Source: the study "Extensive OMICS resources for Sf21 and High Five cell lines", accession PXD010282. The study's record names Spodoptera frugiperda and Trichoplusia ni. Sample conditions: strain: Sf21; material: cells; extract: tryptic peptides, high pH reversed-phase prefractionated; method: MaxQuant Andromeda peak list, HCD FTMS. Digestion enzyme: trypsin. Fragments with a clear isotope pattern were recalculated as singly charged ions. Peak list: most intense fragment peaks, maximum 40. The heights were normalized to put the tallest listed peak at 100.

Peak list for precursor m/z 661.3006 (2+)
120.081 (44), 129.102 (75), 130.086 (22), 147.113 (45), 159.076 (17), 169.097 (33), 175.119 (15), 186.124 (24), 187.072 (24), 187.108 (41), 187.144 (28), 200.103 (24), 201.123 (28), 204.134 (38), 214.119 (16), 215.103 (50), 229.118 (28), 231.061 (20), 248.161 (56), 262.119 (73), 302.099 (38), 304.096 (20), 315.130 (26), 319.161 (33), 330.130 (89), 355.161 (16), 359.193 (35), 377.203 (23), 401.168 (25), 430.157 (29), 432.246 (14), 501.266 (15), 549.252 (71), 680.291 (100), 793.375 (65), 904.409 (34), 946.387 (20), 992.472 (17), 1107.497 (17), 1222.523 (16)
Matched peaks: 129.102 -> y(1)-H2O, 130.086 -> y(1)-NH3, 147.113 -> y(1), 159.076 -> internal DA-CO, 187.072 -> internal DA, 187.108 -> a(2), 200.103 -> internal AQ, 215.103 -> b(2), 231.061 -> internal DD, 248.161 -> y(2), 302.099 -> internal DDA, 304.096 -> internal MGD, 315.130 -> internal DAQ, 330.130 -> b(3), 359.193 -> y(3)-H2O, 377.203 -> y(3), 401.168 -> b(4), 430.157 -> internal DDAQ, 549.252 -> y(5), 680.291 -> y(6), 793.375 -> y(7), 904.409 -> y(8)-NH3, 992.472 -> y(9), 1107.497 -> y(10), 1222.523 -> y(11)
Leading candidate: VDDAQIMGDETK, secure
Calculated monoisotopic mass: 1320.5867 Da | Share of listed intensity explained: 70% | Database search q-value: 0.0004